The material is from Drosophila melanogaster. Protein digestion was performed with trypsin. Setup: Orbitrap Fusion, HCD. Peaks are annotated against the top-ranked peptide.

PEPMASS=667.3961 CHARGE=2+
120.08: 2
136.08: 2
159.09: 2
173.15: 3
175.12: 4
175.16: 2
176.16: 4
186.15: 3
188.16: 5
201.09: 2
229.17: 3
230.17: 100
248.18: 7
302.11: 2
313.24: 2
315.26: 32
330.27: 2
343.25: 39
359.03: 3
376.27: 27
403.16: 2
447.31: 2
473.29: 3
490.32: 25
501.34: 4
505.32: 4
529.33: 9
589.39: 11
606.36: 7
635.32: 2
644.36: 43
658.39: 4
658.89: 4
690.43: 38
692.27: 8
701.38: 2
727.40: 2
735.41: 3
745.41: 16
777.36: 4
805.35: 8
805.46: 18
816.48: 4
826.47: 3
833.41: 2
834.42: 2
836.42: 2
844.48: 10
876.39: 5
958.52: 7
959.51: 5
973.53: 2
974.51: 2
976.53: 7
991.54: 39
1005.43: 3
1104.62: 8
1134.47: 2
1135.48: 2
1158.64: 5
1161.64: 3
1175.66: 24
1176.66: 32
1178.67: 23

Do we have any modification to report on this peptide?
Yes, this peptide has a TMT 6/10/11-plex tag on the N-terminus and a TMT 6/10/11-plex tag on K7.

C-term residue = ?
The residue is lysine (K).

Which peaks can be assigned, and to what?
y1 +K(tmt) 376.27, y2 +N 490.32, y3 +V 589.39, y4 +T 690.43, y5 +D 805.46, y6 +W 991.54, b1 +(tmt)-I 343.25, b2 +W 529.33, b3 +D 644.36, b4 +T 745.41, b5 +V 844.48, b6 +N 958.52, y2-NH3 473.29, y6-H2O 973.53, y6-NH3 974.51, b4-H2O 727.40, b5-H2O 826.47, a1 315.26, a2 501.34, a5 816.48, precursor-H2O 2+ 658.39, precursor-NH3 2+ 658.89, internal WD 302.11, internal WDT 403.16, immonium W 159.09, intact tag 230.17

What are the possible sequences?
1. (tmt)-IWDTVNK(tmt) - confident, 99%